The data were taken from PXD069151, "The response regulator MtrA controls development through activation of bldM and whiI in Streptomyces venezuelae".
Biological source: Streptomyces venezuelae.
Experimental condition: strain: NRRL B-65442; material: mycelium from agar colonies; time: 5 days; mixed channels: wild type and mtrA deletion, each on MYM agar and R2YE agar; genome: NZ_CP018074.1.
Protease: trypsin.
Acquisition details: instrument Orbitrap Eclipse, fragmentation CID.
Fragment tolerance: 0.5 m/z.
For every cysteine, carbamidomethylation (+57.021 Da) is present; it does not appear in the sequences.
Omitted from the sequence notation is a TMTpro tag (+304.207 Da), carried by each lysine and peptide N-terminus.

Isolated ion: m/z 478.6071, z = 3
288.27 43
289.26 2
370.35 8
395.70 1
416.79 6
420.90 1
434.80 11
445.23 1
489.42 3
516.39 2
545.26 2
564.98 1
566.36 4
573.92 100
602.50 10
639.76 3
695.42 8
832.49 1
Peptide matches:
* AIIHEYDLR [50%]
* AILHEYDLR [50%]
Measured neutral mass: 1432.799 Da
Ion assignments, assuming the first:
* 288.27 = y_2
* 566.36 = y_4
* 695.42 = y_5
* 832.49 = y_6
* 416.79 = y_6 2+
* 489.42 = b_2
* 602.50 = b_3
* 370.35 = b_4 2+
* 434.80 = b_5 2+
* 516.39 = b_6 2+
* 573.92 = b_7 2+